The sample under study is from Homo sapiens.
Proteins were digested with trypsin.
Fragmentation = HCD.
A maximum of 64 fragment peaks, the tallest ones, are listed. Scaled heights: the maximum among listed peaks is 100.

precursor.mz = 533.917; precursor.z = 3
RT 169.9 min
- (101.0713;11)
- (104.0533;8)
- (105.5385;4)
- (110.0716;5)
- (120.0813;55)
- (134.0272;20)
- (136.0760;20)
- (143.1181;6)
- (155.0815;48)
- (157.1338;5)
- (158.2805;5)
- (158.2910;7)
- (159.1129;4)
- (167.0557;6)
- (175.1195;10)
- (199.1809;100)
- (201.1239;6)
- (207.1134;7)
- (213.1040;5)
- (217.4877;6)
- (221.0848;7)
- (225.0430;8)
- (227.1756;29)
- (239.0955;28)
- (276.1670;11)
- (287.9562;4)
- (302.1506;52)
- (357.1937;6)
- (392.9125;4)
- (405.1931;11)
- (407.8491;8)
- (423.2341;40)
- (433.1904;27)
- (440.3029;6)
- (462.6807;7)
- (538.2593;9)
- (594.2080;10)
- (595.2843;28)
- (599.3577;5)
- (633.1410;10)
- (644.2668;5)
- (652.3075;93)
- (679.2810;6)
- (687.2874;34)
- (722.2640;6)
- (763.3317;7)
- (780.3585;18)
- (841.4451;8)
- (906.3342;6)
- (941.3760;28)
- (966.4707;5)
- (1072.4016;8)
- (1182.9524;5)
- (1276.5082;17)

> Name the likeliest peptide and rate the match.
IIPGFMC[Carbamidomethyl]Q[Deamidated]GGDFTR (0.99)

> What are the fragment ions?
imm(M)	104.0533
imm(F)	120.0813
int. PG	155.0815
y1	175.1195
a2	199.1809
b2	227.1756
y2	276.1670
int. PGF	302.1506
y3	423.2341
int. PGFM	433.1904
y8-NH3++	462.6807
y4	538.2593
y5	595.2843
y6	652.3075
y12++	687.2874
int. PGFMC[Carbamidomethyl]Q[Deamidated]	722.2640
y7-H2O	763.3317
y8	941.3760
y9	1072.4016
y11	1276.5082

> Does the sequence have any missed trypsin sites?
None were missed.